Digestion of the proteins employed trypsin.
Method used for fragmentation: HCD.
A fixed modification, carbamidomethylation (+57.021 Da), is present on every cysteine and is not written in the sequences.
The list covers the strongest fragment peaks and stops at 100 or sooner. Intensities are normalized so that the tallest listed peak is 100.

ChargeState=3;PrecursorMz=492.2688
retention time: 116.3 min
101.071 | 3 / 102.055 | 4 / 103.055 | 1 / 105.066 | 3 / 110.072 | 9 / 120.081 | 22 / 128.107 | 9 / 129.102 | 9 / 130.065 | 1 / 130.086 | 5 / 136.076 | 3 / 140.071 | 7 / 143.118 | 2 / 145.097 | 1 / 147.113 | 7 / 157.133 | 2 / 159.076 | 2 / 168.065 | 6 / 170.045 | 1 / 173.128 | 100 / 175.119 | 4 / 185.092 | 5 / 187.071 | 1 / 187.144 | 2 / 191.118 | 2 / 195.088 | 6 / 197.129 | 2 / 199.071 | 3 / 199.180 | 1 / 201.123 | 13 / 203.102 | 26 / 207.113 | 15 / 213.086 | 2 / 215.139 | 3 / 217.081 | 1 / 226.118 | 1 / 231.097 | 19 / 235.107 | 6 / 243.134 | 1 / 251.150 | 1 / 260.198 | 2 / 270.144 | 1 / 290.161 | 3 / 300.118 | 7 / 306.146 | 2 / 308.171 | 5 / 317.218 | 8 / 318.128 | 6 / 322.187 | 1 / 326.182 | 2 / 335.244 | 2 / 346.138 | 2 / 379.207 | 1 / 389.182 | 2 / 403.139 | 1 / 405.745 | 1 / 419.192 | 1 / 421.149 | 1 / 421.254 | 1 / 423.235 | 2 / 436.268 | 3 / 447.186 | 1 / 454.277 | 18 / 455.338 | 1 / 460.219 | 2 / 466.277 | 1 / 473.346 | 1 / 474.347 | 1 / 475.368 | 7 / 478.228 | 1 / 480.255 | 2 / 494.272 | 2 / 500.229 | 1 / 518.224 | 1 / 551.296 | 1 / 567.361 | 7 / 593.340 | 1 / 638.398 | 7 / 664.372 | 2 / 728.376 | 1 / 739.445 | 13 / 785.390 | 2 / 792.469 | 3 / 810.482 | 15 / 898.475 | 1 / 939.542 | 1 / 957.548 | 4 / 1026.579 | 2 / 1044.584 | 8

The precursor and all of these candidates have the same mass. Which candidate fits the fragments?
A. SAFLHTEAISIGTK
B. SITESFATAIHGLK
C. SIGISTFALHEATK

Option B, SITESFATAIHGLK. b and y ions with a match: 3 for A, 12 for B and 2 for C.

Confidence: 0.99
Identified fragments: a2 (173.128); internal-TE-CO (203.102); immonium F (120.081); internal-TE (231.097); y4 (454.277); y8 (810.482); internal-SF-CO (207.113); y7 (739.445); b2 (201.123); y1-H2O (129.102); immonium H (110.072); y10 (1044.584); y3 (317.218); y6 (638.398); y1 (147.113); internal-TES-H2O (300.118); y5 (567.361); internal-SF (235.107); internal-HG (195.088); internal-TES (318.128); internal-IHG (308.171); y1-NH3 (130.086); y9 (957.548); immonium E (102.055); internal-ES-H2O (199.071); y8-H2O (792.469); y4-H2O (436.268); internal-IT (215.139); internal-TE-H2O (213.086); internal-IT-H2O (197.129); y2 (260.198); y10-H2O (1026.579); internal-IT-CO (187.144); internal-SFA (306.146); internal-TAIH (423.235); internal-IH (251.150); internal-AIHG (379.207); internal-ES (217.081); internal-AIH (322.187); y9-H2O (939.542); b5-H2O (500.229); internal-IHGL (421.254); y8++ (405.745)